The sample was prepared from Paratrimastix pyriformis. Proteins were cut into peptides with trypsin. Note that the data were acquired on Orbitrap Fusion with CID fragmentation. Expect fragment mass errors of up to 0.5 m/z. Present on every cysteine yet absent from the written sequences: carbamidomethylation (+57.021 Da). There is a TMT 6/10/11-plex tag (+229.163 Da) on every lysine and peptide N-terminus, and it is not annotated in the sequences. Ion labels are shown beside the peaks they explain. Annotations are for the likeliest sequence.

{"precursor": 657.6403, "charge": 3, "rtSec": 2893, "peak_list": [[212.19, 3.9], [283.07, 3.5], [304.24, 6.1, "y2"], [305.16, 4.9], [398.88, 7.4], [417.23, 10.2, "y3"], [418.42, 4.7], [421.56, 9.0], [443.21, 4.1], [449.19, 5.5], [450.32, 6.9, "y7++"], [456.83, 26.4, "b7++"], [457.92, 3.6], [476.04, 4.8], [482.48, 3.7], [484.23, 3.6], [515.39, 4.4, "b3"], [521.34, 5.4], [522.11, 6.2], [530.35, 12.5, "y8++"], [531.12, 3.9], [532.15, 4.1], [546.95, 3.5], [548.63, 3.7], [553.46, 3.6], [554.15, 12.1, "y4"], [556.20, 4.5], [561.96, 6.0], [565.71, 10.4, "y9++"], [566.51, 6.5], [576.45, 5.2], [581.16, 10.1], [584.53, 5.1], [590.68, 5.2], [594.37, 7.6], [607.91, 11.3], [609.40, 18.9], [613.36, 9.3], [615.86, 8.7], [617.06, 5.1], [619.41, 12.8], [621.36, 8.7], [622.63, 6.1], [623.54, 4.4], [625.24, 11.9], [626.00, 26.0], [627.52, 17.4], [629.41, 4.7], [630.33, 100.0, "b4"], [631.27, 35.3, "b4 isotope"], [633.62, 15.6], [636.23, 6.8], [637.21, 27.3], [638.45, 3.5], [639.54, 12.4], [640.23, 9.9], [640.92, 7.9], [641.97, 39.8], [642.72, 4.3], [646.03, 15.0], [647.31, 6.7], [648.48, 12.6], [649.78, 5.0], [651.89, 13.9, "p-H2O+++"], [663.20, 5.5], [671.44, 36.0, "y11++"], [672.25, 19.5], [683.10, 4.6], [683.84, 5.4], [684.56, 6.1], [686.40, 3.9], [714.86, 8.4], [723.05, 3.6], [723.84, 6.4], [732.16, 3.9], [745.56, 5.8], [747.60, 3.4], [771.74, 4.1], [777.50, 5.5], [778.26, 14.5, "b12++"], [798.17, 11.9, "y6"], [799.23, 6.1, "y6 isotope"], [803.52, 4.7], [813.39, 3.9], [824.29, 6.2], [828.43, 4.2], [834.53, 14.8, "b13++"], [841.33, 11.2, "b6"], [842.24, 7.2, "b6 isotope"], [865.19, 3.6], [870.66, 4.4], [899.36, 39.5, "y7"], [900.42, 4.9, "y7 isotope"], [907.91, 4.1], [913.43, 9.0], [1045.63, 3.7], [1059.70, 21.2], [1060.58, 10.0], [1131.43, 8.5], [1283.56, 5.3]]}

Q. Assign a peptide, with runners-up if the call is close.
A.
1. SPTDPNACTDEHIER, probability 99%

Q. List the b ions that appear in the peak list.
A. b3, b4, b6, b7, b12 and b13.